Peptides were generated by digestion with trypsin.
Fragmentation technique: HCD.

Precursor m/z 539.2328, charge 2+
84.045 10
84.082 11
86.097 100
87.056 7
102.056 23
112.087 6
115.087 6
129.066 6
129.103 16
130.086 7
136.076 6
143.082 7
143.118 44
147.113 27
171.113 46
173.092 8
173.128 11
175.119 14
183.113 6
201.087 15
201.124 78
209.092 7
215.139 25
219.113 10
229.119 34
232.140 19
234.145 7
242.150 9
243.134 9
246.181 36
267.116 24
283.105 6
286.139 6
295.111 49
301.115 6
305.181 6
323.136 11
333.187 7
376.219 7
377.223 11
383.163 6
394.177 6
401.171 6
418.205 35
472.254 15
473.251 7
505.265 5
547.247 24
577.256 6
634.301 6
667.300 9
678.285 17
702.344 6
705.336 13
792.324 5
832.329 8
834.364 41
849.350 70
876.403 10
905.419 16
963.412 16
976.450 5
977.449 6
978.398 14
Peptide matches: {"VEGNMEGEGR": 0.90}
Elemental formula: C41H68N14O18S; Precursor error: -4.3 ppm; Explained intensity: 35%; Bonds covered: 8 of 9; Precursor neutral mass: 1076.451 Da; Order not shown by the fragments: G7-E8
Peak assignments: 84.045 -> immonium E-H2O, 87.056 -> immonium N, 102.056 -> immonium E, 112.087 -> immonium R-NH3, 175.119 -> y1+, 201.124 -> a2+, 229.119 -> b2+, 232.140 -> y2+, 283.105 -> EGN-H2O internal, 286.139 -> b3+, 301.115 -> EGN internal, 418.205 -> y4+, 547.247 -> y5+, 678.285 -> y6+, 792.324 -> y7+, 832.329 -> y8-NH3+, 849.350 -> y8+, 978.398 -> y9+
Likely co-fragmented peptide: VAAEAEEAASK (2+, m/z 538.27): 147.113 -> y1+, 171.113 -> b2+, 234.145 -> y2+, 242.150 -> b3+, 305.181 -> y3+, 376.219 -> y4+, 505.265 -> y5+, 634.301 -> y6+, 705.336 -> y7+, 905.419 -> y9+